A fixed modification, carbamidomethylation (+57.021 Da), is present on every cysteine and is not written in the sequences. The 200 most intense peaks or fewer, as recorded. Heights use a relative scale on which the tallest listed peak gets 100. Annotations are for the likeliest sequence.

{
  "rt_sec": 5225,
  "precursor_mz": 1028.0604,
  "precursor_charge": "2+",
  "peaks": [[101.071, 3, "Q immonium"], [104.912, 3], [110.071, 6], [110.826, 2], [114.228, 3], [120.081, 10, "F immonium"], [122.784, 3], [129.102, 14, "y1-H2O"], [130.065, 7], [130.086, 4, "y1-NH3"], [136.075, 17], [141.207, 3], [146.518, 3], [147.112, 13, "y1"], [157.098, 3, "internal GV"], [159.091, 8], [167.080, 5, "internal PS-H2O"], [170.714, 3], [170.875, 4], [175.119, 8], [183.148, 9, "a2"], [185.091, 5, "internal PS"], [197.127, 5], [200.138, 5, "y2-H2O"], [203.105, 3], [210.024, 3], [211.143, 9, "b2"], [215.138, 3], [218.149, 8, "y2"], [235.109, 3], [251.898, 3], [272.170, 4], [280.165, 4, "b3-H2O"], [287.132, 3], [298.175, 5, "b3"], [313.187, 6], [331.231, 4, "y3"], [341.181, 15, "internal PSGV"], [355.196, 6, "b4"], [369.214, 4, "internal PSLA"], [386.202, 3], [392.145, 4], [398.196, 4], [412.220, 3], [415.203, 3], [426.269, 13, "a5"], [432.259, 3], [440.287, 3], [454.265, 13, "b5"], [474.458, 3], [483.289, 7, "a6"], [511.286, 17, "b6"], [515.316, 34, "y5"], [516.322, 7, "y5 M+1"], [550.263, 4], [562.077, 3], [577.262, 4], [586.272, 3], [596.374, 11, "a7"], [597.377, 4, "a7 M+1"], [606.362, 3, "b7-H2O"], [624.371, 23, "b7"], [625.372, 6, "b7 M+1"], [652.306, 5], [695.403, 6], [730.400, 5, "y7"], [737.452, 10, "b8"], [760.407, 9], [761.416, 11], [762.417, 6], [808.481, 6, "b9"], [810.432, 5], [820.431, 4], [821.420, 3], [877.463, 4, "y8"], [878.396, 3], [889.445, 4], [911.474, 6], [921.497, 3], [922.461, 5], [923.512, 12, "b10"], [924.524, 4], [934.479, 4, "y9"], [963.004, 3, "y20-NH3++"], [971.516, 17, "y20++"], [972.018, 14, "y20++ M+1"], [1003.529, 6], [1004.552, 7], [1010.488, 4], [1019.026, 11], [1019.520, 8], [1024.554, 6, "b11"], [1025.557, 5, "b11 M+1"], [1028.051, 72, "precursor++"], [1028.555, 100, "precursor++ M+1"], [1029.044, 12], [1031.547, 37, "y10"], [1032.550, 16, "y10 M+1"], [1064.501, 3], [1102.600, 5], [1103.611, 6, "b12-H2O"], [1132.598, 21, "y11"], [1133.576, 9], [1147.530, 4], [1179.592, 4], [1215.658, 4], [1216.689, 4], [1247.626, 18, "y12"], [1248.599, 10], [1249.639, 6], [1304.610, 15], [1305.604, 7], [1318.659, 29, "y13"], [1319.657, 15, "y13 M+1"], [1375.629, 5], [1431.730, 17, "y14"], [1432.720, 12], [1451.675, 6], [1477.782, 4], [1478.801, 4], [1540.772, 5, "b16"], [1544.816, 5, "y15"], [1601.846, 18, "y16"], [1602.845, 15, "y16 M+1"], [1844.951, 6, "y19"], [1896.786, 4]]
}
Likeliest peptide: IPSGVGLLADTPGFSQPSLAK
Assignment confidence: 0.99
Modifications: none
Theoretical neutral mass: 2054.1048 Da
Share of listed intensity explained: 66%
Bonds covered: 18 of 20
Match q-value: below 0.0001
Protein: EngC GTPase domain-containing protein (AXG93_702s1230, A0A176W965)
Protein positions: 433-453
Neutral mass: 2054.106 Da

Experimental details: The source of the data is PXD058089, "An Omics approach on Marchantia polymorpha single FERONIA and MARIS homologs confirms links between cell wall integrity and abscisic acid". Source species: Marchantia polymorpha. Recorded for this sample: run type: fraction series; material: thallus with rhizoids; pooled conditions: Tak-1, Tak-2, Mpfer-1, Mpmri-1; extract: strong cation exchange fractionation; fraction: SCX fraction 8. Digest: trypsin. The peptide ions were fragmented by HCD; the mass spectrometer was Q Exactive Plus.